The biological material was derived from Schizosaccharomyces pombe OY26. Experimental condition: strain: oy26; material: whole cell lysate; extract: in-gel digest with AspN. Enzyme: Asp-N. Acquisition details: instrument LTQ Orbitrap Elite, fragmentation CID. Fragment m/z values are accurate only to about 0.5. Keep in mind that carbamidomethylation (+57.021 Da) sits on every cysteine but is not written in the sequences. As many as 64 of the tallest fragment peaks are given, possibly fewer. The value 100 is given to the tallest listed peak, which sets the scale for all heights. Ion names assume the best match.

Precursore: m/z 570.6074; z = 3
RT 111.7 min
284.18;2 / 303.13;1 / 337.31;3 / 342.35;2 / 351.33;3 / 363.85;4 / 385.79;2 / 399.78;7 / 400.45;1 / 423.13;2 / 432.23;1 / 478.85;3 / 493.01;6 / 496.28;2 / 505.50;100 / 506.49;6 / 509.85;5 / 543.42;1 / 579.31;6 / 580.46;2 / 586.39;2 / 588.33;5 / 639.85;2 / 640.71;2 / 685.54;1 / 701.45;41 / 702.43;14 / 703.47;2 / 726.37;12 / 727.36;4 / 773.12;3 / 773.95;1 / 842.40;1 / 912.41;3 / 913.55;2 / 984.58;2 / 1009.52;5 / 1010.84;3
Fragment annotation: {"342.35": "b(7)-H2O++", "351.33": "b(7)++", "363.85": "y(5)++", "399.78": "b(8)++", "505.50": "y(7)++", "579.31": "y(4)", "580.46": "y(4) isotope", "588.33": "b(6)", "701.45": "b(7)", "702.43": "b(7) isotope", "726.37": "y(5)", "727.36": "y(5) isotope", "773.12": "b(13)++", "912.41": "y(6)", "984.58": "b(9)", "1009.52": "y(7)"}
Interpretation: DTRSGALPWFFEHF
Assignment confidence: 99%
Other candidates: n/a
Modifications: none
Error: +0.3 ppm
Explained intensity: 81%
Organism: Schizosaccharomyces pombe
Neutral mass: 1708.800 Da
Residues whose order the peaks leave open: D1-A6, F11-H13